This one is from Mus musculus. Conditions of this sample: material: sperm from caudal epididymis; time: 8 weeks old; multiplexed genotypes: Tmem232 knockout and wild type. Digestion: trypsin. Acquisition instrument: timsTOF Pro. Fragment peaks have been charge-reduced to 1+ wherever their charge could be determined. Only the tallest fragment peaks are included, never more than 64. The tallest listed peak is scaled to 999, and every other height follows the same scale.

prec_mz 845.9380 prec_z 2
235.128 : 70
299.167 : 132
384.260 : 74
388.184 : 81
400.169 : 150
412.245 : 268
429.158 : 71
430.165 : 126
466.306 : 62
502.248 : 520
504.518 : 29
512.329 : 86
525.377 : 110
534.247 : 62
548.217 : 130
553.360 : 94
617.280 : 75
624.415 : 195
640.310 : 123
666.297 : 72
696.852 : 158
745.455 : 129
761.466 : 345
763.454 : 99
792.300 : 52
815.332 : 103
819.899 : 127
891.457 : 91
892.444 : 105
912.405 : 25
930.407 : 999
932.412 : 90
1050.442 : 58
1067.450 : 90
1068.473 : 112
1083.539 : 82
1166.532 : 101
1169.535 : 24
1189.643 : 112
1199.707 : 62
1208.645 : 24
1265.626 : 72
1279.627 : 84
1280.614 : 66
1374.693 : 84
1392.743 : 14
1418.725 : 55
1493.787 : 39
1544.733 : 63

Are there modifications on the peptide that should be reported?
No, none to report.

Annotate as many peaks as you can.
502.25: y4
617.28: y5
930.41: y8
1067.45: y9
1166.53: y10
1279.63: y11
640.31: y11^2
696.85: y12^2
299.17: b3
624.42: b6
761.47: b7
1189.64: b11
1544.73: b14
815.33: y7-18
912.41: y8-18
1050.44: y9-17
1374.69: y12-18
429.16: PSED internal

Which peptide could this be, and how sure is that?
AQVLLVHPSEDPEEK (high, 99%)

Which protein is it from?
Protein TBATA (Tbata, Q7TSD4), residues 373 to 387.

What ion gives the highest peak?
That peak, m/z 930.407, is y8: the last 8 residues (PSEDPEEK), charge 1+.